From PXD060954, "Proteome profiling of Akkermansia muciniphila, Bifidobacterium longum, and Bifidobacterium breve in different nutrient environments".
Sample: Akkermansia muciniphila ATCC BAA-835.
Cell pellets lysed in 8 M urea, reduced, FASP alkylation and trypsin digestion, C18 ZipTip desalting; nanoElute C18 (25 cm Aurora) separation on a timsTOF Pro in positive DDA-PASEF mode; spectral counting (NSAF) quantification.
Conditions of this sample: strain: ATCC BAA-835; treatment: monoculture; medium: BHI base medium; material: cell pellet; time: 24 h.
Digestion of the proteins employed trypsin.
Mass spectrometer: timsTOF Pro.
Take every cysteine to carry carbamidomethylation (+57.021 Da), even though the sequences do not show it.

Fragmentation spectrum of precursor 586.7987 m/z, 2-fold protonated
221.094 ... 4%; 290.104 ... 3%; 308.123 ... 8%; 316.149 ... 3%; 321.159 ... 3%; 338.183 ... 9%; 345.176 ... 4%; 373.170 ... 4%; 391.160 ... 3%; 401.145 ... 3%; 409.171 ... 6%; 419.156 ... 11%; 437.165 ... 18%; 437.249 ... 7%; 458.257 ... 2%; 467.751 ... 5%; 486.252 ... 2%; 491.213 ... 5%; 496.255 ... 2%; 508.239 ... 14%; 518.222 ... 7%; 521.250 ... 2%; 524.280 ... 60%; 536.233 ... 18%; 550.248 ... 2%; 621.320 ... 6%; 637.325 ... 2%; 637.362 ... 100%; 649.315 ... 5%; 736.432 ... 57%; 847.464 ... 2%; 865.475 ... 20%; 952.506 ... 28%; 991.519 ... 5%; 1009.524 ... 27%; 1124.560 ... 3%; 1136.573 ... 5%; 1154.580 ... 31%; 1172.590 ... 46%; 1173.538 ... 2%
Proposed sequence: YGSEVLSVYR (confidence 0.99)
Intensity explained: 86%; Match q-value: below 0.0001; Observed mass: 1171.583 Da; Order not shown by the fragments: Y9-R10
Peak identities: b2 (221.09), b3 (308.12), int SEV (316.15), y2 (338.18), int GSEV (373.17), a4 (409.17), b4-H2O (419.16), b4 (437.17), y3 (437.25), y8-H2O++ (467.75), a5 (508.24), b5-H2O (518.22), y4 (524.28), b5 (536.23), a6 (621.32), y5 (637.36), b6 (649.32), y6 (736.43), y7-H2O (847.46), y7 (865.48), y8 (952.51), y9-H2O (991.52), y9 (1009.52), prec (1172.59)